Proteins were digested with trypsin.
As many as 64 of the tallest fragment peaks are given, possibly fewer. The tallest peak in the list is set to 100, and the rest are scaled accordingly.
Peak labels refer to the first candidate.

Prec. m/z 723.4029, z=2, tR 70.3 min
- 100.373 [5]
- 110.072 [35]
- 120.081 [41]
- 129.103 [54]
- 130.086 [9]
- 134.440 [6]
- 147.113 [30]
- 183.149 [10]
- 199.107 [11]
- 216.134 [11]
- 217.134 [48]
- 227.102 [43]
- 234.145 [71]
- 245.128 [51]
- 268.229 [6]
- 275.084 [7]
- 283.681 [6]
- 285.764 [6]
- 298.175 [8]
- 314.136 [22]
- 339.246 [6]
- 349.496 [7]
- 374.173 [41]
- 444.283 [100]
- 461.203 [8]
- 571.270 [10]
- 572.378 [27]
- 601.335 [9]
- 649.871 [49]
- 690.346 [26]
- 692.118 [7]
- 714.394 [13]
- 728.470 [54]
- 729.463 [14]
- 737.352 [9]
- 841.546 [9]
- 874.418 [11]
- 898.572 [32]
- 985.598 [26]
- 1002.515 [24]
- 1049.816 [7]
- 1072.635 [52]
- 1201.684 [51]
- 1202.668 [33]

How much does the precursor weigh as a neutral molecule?
That works out to 1444.791 Da: (m/z − 1.00728) × 2.

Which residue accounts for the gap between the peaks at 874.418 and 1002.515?
Gap of 128.097 observed, consistent with residue mass 128.095 for lysine (K).

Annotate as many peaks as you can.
[(120.08, "Imm-F"), (129.10, "y1-H2O"), (130.09, "y1-NH3"), (147.11, "y1"), (199.11, "int. PE-CO"), (216.13, "y2-H2O"), (217.13, "a2"), (227.10, "int. PE"), (234.15, "y2"), (245.13, "b2"), (298.18, "int. PIS"), (314.14, "int. PES"), (374.17, "b3"), (444.28, "y4"), (461.20, "b4"), (571.27, "int. PESSGI"), (572.38, "y5"), (601.34, "y12(2+)"), (649.87, "y13(2+)"), (714.39, "precursor-H2O(2+)"), (728.47, "y7"), (841.55, "y8"), (874.42, "b9"), (898.57, "y9"), (985.60, "y10"), (1002.52, "b10"), (1072.64, "y11"), (1201.68, "y12")]

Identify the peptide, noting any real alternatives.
{"FPESSGIGVKPISK": "high"}

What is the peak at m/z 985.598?
The signal at m/z 985.598 corresponds to y10, namely the last 10 residues (SGIGVKPISK), charge 1+.

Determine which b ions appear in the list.
b2, b3, b4, b9 and b10.

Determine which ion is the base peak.
m/z 444.283 is labelled y4, which refers to the last 4 residues (PISK), charge 1+.

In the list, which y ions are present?
y1, y2, y4, y5, y7, y8, y9, y10, y11, y12 and y13.